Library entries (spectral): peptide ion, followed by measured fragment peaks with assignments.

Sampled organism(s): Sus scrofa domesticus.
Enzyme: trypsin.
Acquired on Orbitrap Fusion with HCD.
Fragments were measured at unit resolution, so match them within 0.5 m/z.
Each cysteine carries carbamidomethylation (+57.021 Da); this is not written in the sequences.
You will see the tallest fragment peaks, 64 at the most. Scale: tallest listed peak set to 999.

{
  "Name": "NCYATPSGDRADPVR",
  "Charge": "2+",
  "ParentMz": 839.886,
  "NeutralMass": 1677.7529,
  "ms2": [[129.05, 19], [136.18, 20, "imm(Y)"], [138.13, 51], [157.16, 24, "y_1-H2O"], [169.09, 28], [175.04, 287, "y_1"], [204.02, 37], [209.05, 28], [247.03, 19, "a_2"], [275.16, 83, "b_2"], [284.17, 23], [316.21, 22], [343.28, 51], [346.93, 19], [354.24, 33, "y_3-NH3"], [371.21, 999, "y_3"], [372.16, 187, "y_3 isotope"], [381.22, 20], [399.26, 20], [424.43, 19], [438.11, 41, "b_3"], [469.11, 24], [488.39, 23], [497.31, 18], [505.50, 22], [509.28, 38, "b_4"], [511.46, 22], [535.38, 54, "y_10++"], [547.34, 21], [557.27, 45, "y_5"], [558.39, 20, "y_5 isotope"], [633.43, 21], [634.75, 22], [639.21, 20], [671.77, 28], [678.35, 30], [682.35, 31], [696.45, 21, "y_6-NH3"], [699.20, 29], [714.55, 20], [718.42, 21], [751.28, 19], [774.66, 19], [785.87, 21], [791.66, 22], [795.20, 31], [809.55, 24], [818.43, 21], [831.19, 101, "precursor-H2O++"], [831.86, 80], [1034.77, 25], [1052.54, 88, "y_10-NH3"], [1053.47, 53, "y_10-NH3 isotope"], [1093.29, 19], [1154.93, 18], [1193.56, 20, "b_11"], [1291.56, 35, "b_12-NH3"], [1292.62, 30, "b_12-NH3 isotope"], [1308.48, 577, "b_12"], [1309.48, 296, "b_12 isotope"], [1310.35, 37], [1476.71, 18], [1504.75, 24, "b_14"], [1505.57, 38]]
}
ID confidence: almost certain, 99%